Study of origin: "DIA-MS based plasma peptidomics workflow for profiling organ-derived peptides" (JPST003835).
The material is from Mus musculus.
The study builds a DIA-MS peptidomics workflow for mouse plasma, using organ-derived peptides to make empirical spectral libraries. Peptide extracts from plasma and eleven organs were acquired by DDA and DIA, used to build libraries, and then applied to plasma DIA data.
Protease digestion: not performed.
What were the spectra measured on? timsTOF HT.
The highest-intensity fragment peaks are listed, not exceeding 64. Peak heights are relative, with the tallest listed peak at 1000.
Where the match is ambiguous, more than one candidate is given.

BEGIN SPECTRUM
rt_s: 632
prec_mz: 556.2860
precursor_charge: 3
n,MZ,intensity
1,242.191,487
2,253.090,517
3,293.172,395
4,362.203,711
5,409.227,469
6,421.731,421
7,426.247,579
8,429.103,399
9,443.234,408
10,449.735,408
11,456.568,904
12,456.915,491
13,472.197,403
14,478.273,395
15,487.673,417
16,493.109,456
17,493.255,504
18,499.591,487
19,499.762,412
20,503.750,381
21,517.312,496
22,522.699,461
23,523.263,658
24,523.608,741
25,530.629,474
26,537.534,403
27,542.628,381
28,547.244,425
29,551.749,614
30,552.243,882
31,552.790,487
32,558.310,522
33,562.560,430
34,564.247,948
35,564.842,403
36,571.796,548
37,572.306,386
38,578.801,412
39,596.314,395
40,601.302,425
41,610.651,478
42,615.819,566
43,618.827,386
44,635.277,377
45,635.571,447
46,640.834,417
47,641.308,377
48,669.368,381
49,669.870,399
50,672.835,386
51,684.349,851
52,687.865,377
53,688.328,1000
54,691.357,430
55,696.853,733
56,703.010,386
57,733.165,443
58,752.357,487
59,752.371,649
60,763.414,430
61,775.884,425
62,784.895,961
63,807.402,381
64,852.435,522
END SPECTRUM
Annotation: 362.203 -> y4, 688.328 -> y6, 558.310 -> y10^2, 615.819 -> y11^2, 684.349 -> y12^2, 456.568 -> y12^3, 523.263 -> y14^3, 552.243 -> b5, 752.357 -> b7, 571.796 -> b10^2, 449.735 -> y8-NH3^2, 499.762 -> y9-H2O^2, 775.884 -> y14-NH3^2, 672.835 -> b12-H2O^2
Possible peptides: {"VAEHDVTVKYYGKAS": "99%"}
Monoisotopic mass: 1665.8362 Da
Mass error: -0.0 ppm
Explained intensity: 27%
Protein match: Xaa-Arg dipeptidase (Pm20d2, A3KG59)
Residues: 196-210
Protein's organism: Mus musculus
Residues whose order the peaks leave open: A2-E3, V6-T7, V8-K9, G12-S15